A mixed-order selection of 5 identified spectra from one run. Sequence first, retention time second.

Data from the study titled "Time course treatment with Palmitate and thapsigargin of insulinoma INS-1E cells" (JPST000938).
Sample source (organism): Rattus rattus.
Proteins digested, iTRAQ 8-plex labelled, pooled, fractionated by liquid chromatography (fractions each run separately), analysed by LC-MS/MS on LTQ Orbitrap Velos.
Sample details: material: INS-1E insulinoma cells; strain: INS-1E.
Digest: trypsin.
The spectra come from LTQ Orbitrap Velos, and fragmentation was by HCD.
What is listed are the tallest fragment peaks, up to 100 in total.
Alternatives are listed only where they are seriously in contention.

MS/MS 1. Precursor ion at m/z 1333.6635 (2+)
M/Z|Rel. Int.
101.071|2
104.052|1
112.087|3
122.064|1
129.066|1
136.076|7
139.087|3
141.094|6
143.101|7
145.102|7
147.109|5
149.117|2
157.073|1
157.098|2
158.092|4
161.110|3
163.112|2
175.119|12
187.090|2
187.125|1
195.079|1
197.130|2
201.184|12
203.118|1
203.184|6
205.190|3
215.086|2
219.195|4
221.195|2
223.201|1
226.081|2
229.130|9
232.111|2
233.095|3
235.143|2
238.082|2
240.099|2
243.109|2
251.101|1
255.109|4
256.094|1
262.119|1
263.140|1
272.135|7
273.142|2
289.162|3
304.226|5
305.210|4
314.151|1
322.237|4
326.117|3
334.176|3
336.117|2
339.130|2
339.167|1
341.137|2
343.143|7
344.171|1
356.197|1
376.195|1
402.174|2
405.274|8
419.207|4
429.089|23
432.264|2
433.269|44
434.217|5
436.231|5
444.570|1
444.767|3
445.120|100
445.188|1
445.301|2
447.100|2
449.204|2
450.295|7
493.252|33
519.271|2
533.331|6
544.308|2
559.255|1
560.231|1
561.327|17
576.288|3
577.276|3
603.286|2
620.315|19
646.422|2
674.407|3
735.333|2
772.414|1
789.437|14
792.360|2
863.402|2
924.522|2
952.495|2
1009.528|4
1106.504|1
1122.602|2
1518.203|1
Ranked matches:
- (+304.21)-QQLDYGIYVINQAGDTM(+15.99)FNR: 99%
Interpreted peaks: 101.071 -> imm. Q | 104.052 -> imm. M | 112.087 -> imm. R-NH3 | 136.076 -> imm. Y | 158.092 -> y1-NH3 | 175.119 -> y1 | 272.135 -> y2-NH3 | 273.142 -> y2-NH3 isotope | 289.162 -> y2 | 305.210 -> cleaved tag | 334.176 -> internal YGI | 336.117 -> internal DYG | 356.197 -> internal INQ | 405.274 -> a1 | 419.207 -> y3-NH3 | 433.269 -> b1 | 436.231 -> y3 | 449.204 -> internal LDYG | 519.271 -> y4-CH4SO | 533.331 -> a2 | 544.308 -> b2-NH3 | 561.327 -> b2 | 620.315 -> y5-CH4SO | 646.422 -> a3 | 674.407 -> b3 | 735.333 -> y6-CH4SO | 772.414 -> b4-NH3 | 789.437 -> b4 | 792.360 -> y7-CH4SO | 863.402 -> y8-CH4SO | 952.495 -> b5 | 1009.528 -> b6 | 1122.602 -> b7
tR = 55.6 min

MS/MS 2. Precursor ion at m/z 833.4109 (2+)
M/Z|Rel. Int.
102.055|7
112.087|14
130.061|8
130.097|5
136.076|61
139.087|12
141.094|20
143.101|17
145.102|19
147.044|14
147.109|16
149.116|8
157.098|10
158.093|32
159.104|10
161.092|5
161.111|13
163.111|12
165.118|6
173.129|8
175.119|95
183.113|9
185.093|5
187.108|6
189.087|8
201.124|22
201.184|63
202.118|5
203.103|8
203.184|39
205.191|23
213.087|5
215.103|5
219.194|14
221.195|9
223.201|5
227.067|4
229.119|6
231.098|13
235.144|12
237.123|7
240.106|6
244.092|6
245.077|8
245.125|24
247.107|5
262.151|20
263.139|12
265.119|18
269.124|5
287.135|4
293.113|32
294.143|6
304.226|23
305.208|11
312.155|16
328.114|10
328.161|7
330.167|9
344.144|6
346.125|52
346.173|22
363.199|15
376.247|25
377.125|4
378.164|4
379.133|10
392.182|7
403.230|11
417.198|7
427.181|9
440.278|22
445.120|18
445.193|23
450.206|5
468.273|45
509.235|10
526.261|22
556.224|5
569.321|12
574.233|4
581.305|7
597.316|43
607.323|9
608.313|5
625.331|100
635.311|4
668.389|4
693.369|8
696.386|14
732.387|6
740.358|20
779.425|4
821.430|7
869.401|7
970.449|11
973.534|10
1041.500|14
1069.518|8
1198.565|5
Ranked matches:
- (+304.21)-YEVTEDVYTSR: 90%
Interpreted peaks: 102.055 -> imm. E | 112.087 -> imm. R-NH3 | 136.076 -> imm. Y | 158.093 -> y1-NH3 | 161.092 -> internal TS-CO | 173.129 -> internal VT-CO | 175.119 -> y1 | 183.113 -> internal VT-H2O | 187.108 -> internal DV-CO | 189.087 -> internal TS | 201.124 -> internal VT | 203.103 -> internal TE-CO | 213.087 -> internal TE-H2O | 215.103 -> internal DV | 227.067 -> internal ED-H2O | 229.119 -> internal EV | 231.098 -> internal TE | 235.144 -> internal VY-CO | 237.123 -> internal YT-CO | 245.077 -> internal ED | 245.125 -> y2-NH3 | 247.107 -> internal YT-H2O | 262.151 -> y2 | 263.139 -> internal VY | 265.119 -> internal YT | 305.208 -> cleaved tag | 312.155 -> internal EVT-H2O | 328.114 -> internal TED-H2O | 330.167 -> internal EVT | 344.144 -> internal EDV | 346.125 -> internal TED | 346.173 -> y3-NH3 | 363.199 -> y3 | 378.164 -> internal DVY | 440.278 -> a1 | 445.193 -> internal VTED | 468.273 -> b1 | 509.235 -> y4-NH3 | 526.261 -> y4 | 569.321 -> a2 | 597.316 -> b2 | 607.323 -> y5-H2O | 625.331 -> y5 | 668.389 -> a3 | 696.386 -> b3 | 740.358 -> y6 | 779.425 -> b4-H2O | 869.401 -> y7 | 970.449 -> y8 | 1041.500 -> b6 | 1069.518 -> y9 | 1198.565 -> y10
tR = 41.1 min

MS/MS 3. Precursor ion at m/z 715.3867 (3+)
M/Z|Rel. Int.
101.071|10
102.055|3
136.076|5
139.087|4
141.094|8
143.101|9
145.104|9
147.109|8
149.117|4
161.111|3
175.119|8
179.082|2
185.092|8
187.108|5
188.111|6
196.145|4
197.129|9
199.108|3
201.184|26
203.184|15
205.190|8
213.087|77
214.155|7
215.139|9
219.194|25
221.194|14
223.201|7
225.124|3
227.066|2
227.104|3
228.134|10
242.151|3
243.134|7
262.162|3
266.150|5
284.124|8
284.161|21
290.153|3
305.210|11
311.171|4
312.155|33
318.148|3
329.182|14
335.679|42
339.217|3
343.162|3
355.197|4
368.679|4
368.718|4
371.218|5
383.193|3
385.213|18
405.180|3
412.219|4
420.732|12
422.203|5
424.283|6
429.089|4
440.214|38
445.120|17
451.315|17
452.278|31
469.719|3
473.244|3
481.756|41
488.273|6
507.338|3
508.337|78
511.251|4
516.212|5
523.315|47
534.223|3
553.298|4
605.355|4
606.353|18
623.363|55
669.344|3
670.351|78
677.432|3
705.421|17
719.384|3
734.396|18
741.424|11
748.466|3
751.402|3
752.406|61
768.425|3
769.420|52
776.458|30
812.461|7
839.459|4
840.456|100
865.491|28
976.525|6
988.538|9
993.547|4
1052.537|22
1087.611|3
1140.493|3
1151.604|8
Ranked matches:
- (+304.21)-FAM(+15.99)VAPDVQIEDGK(+304.21): 99%
Interpreted peaks: 101.071 -> imm. Q | 102.055 -> imm. E | 185.092 -> internal PD-CO | 213.087 -> internal PD | 214.155 -> internal QI-CO | 215.139 -> internal IE-CO | 225.124 -> internal IE-H2O | 228.134 -> internal VQ | 242.151 -> internal QI | 243.134 -> internal IE | 284.124 -> internal APD | 305.210 -> cleaved tag | 312.155 -> internal PDV | 318.148 -> internal AM(+15.99)V | 343.162 -> internal DVQ | 383.193 -> internal VAPD | 424.283 -> a1 | 440.214 -> internal PDVQ | 451.315 -> y1 | 452.278 -> b1 | 488.273 -> y6-H2O++ | 508.337 -> y2 | 523.315 -> b2 | 553.298 -> internal PDVQI | 605.355 -> y3-H2O | 606.353 -> b3-CH4SO | 623.363 -> y3 | 670.351 -> b3 | 705.421 -> b4-CH4SO | 734.396 -> y4-H2O | 741.424 -> a4 | 751.402 -> b4-H2O | 752.406 -> y4 | 769.420 -> b4 | 776.458 -> b5-CH4SO | 812.461 -> a5 | 840.456 -> b5 | 865.491 -> y5 | 976.525 -> y6-NH3 | 988.538 -> b7-CH4SO | 993.547 -> y6 | 1052.537 -> b7 | 1087.611 -> b8-CH4SO | 1151.604 -> b8
tR = 47.8 min

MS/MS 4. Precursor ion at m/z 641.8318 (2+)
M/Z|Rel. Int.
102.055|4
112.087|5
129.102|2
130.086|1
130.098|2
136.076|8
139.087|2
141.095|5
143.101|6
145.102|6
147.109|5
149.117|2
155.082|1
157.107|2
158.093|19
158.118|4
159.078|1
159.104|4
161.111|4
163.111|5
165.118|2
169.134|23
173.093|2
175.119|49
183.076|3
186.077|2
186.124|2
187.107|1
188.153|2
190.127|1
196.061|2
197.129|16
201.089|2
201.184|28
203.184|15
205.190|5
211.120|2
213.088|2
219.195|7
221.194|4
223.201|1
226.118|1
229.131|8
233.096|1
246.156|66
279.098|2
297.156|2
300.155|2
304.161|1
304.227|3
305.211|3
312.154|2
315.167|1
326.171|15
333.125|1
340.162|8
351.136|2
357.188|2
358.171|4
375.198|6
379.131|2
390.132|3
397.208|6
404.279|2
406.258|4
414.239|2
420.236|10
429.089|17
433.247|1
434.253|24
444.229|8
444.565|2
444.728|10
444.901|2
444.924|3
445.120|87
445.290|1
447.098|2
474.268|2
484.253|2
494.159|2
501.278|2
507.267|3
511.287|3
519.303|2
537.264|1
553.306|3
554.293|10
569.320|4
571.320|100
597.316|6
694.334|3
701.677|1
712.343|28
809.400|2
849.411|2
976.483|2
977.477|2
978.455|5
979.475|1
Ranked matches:
- (+304.21)-EYDPVEAR: 99%
Interpreted peaks: 102.055 -> imm. E | 112.087 -> imm. R-NH3 | 136.076 -> imm. Y | 157.107 -> y1-H2O | 158.093 -> y1-NH3 | 169.134 -> internal PV-CO | 173.093 -> internal EA-CO | 175.119 -> y1 | 183.076 -> internal EA-H2O | 197.129 -> internal PV | 201.089 -> internal EA | 213.088 -> internal DP | 229.131 -> y2-NH3 | 246.156 -> y2 | 279.098 -> internal YD | 300.155 -> internal VEA | 305.211 -> cleaved tag | 312.154 -> internal DPV | 326.171 -> internal PVE | 357.188 -> y3-H2O | 358.171 -> y3-NH3 | 375.198 -> y3 | 397.208 -> internal PVEA | 406.258 -> a1 | 434.253 -> b1 | 474.268 -> y4 | 553.306 -> y5-H2O | 554.293 -> y5-NH3 | 569.320 -> a2 | 571.320 -> y5 | 597.316 -> b2 | 694.334 -> b3-H2O | 712.343 -> b3 | 809.400 -> b4 | 849.411 -> y7
tR = 25.0 min

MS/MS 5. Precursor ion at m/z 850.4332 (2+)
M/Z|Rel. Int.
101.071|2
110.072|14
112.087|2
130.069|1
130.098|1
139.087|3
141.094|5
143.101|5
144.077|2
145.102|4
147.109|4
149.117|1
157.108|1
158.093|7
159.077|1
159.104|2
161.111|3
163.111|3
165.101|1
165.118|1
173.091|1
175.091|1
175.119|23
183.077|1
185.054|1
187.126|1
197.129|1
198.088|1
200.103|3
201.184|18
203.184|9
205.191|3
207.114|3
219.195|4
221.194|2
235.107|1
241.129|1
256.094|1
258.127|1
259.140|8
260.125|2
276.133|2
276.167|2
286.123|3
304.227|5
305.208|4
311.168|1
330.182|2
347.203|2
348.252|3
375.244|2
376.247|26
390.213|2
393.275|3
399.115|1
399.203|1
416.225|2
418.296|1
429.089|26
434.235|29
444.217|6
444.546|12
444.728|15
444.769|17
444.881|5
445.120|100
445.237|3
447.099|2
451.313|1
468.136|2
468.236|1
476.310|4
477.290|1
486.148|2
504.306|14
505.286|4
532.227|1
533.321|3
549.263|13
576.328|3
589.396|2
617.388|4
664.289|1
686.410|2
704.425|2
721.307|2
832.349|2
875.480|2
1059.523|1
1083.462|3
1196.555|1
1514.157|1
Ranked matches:
- (+304.21)-AQLSFQGDDSATR: 99%
Interpreted peaks: 101.071 -> imm. Q | 112.087 -> imm. R-NH3 | 157.108 -> y1-H2O | 158.093 -> y1-NH3 | 175.119 -> y1 | 259.140 -> y2-NH3 | 260.125 -> internal SAT | 276.167 -> y2 | 305.208 -> cleaved tag | 330.182 -> y3-NH3 | 347.203 -> y3 | 348.252 -> a1 | 376.247 -> b1 | 416.225 -> y4-H2O | 434.235 -> y4 | 476.310 -> a2 | 504.306 -> b2 | 532.227 -> y5-NH3 | 549.263 -> y5 | 589.396 -> a3 | 617.388 -> b3 | 664.289 -> y6 | 686.410 -> b4-H2O | 704.425 -> b4 | 721.307 -> y7 | 832.349 -> y8-NH3 | 1083.462 -> y10 | 1196.555 -> y11
tR = 34.8 min